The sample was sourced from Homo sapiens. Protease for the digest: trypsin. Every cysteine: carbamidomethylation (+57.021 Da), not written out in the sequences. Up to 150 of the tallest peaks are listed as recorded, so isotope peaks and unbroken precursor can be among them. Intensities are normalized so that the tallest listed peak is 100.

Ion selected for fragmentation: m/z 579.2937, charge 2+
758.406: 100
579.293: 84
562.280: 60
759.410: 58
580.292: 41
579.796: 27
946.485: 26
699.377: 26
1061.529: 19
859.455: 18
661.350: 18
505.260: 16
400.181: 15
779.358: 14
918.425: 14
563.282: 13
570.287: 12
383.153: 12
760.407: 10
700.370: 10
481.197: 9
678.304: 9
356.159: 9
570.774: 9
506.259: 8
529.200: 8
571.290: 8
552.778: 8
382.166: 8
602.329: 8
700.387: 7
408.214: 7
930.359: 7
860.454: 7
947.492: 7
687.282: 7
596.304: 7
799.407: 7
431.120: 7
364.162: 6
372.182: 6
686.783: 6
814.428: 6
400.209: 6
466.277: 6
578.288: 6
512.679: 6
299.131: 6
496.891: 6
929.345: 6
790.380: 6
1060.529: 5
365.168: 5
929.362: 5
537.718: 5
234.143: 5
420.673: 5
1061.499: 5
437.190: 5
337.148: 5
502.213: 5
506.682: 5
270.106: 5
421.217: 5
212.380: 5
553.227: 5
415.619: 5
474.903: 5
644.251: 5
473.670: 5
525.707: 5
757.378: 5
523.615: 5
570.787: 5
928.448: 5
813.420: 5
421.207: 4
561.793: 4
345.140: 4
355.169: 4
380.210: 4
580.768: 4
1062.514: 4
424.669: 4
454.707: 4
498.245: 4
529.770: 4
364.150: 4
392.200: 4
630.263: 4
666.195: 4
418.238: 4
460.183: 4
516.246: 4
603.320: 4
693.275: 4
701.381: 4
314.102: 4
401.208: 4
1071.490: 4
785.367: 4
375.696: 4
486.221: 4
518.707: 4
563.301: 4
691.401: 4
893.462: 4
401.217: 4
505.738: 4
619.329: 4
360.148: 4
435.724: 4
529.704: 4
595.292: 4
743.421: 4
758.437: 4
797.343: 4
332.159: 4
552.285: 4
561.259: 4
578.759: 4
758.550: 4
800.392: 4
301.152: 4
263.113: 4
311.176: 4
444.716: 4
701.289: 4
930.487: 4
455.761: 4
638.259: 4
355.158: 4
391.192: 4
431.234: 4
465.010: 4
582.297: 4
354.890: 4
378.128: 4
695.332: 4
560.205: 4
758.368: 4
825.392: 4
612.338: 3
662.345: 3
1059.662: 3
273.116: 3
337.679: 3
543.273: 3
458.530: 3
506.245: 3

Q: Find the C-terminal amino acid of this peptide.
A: The residue is lysine (K).

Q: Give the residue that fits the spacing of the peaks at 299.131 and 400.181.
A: Subtraction gives 101.050, which matches the residue mass of threonine (T) (101.048).

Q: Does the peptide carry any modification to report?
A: No.

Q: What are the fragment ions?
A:
  234.143 y2
  299.131 b3
  382.166 b4-H2O
  383.153 b4-NH3
  400.181 b4
  408.214 y4
  421.217 y9-H2O^2
  505.260 y5
  506.259 y5+i
  562.280 y6
  563.282 y6+i
  570.287 p-H2O^2
  570.774 p-NH3^2
  570.787 p-H2O^2+i
  579.293 p^2
  579.796 p^2+i
  596.304 b6
  661.350 y7
  758.406 y8
  759.410 y8+i
  760.407 y8+2i
  859.455 y9
  860.454 y9+i
  946.485 y10
  947.492 y10+i
  1060.529 y11

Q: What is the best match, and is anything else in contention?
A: PNSTPVGPSSSK
Match confidence: 99%

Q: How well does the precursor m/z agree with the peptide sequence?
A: The mass error is +0.4 ppm, as the calculated m/z is 579.2935.

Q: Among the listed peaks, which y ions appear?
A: y2, y4, y5, y6, y7, y8, y9, y10 and y11.

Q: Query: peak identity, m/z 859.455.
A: The ion observed at m/z 859.455 is y9. It represents the last 9 residues (TPVGPSSSK), charge 1+.

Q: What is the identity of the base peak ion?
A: The peak at m/z 758.406 is y8: the last 8 residues (PVGPSSSK), charge 1+.